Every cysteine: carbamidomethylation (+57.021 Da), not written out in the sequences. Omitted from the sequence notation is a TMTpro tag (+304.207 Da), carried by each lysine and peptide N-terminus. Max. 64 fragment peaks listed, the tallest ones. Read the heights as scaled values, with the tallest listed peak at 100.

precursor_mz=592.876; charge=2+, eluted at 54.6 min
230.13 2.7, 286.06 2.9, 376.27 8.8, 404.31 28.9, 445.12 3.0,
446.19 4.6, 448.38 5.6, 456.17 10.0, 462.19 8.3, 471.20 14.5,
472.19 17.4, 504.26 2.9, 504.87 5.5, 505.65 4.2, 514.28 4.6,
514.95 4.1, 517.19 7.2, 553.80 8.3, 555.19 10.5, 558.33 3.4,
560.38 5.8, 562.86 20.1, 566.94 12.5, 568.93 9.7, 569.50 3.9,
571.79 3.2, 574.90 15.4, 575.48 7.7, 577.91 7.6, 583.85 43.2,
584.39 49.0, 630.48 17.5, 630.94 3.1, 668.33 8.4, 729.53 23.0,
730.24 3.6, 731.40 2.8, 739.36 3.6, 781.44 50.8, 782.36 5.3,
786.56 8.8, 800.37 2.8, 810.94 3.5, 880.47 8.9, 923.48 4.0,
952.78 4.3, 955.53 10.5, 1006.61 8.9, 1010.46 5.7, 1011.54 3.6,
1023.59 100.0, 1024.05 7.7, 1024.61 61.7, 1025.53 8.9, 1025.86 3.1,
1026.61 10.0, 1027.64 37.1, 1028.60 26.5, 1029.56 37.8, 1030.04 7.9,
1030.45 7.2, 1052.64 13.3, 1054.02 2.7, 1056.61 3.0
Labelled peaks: y4 at 456.17; y5 at 555.19; y6 at 668.33; y7 at 781.44; b1 at 404.31; b3 at 630.48; b4 at 729.53; b5 at 786.56; b6 at 923.48; a1 at 376.27; prec-H2O 2+ at 583.85; y7 13C at 782.36
Assignment: VLLVGHSR (0.99)
Mods: only the fixed ones
Monoisotopic mass: 1183.7362 Da
Bonds covered: 6 of 7
Protein's organism: Streptomyces formicae
Precursor neutral mass: 1183.737 Da
Order not shown by the fragments: S7-R8

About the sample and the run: The analysed material came from Streptomyces formicae. Sample details: material: whole-cell biomass; medium: SFM agar; time: 5 days growth. Protease used: trypsin. Instrument: Orbitrap Eclipse (fragmentation by CID). Fragment tolerance: 0.5 m/z.